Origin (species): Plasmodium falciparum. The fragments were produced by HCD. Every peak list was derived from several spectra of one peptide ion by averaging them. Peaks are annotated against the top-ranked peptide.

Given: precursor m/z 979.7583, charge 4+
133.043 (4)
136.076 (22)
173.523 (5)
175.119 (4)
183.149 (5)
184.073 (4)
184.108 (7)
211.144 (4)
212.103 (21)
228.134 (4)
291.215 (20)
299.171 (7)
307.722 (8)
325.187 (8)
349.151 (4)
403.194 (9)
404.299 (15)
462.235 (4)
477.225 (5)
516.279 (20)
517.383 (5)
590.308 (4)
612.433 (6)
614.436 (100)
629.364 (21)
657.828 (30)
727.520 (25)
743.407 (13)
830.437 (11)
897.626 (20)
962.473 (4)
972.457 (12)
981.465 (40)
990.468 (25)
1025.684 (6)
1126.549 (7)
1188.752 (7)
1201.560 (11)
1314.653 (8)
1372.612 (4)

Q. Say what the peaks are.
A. 291.22 = y(1) | 404.30 = y(2) | 517.38 = y(3) | 614.44 = y(4) | 307.72 = y(4)(2+) | 727.52 = y(5) | 897.63 = y(7) | 1025.68 = y(8) | 1188.75 = y(9) | 403.19 = b(2) | 516.28 = b(3) | 629.36 = b(4) | 743.41 = b(5) | 830.44 = b(6) | 990.47 = b(7) | 1201.56 = b(9) | 1314.65 = b(10) | 972.46 = b(7)-18 | 962.47 = a(7) | 183.15 = internal IP-28 | 184.11 = internal PN-28 | 211.14 = internal IP | 212.10 = internal PN | 228.13 = internal IN | 299.17 = internal NLA | 325.19 = internal PNI | 349.15 = internal YQG | 462.24 = internal YNLA | 133.04 = imm(C(cam)) | 136.08 = imm(Y)

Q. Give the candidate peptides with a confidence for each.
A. (itraq4)-EEIINSC(cam)PNIYVC(cam)SENSLYNLAYQGIIPLLK(itraq4), probability 0.99

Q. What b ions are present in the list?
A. b2, b3, b4, b5, b6, b7, b9 and b10.

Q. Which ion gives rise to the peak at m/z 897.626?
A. The peak at m/z 897.626 comes from y(7), that is, the last 7 residues (GIIPLLK), charge 1+.

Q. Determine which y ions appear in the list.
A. y1, y2, y3, y4, y5, y7, y8 and y9.